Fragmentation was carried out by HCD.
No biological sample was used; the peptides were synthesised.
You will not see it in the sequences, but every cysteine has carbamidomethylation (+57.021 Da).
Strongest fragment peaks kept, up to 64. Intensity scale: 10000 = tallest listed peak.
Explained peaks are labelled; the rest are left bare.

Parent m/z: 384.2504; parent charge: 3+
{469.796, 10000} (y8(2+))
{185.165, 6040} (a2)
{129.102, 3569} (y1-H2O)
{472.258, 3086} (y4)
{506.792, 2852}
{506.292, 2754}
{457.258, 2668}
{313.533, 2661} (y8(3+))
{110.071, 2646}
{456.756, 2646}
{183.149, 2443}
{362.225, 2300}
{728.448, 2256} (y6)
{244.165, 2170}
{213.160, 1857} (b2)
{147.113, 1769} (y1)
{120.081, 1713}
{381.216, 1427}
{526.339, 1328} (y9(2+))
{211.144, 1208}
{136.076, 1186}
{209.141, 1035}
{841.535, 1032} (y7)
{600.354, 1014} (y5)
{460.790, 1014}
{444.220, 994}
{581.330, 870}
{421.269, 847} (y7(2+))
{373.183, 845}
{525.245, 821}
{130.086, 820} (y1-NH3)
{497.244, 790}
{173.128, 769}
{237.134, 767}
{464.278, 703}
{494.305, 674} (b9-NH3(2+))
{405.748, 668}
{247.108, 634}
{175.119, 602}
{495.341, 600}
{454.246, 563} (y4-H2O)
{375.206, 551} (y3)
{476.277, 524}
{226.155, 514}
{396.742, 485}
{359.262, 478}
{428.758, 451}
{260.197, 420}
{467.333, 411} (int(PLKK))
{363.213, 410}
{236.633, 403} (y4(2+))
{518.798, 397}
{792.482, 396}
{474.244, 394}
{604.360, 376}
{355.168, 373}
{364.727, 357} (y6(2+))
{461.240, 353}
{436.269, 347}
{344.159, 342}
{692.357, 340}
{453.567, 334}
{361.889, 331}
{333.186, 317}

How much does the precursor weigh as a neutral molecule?
1149.729 Da, calculated as (m/z − 1.00728) × 3.

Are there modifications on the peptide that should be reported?
No reportable modification.

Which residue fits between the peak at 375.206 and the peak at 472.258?
It works out to 97.052, which fits proline (P) (residue mass 97.053).

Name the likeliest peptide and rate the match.
VLPLKKPPMK (98%)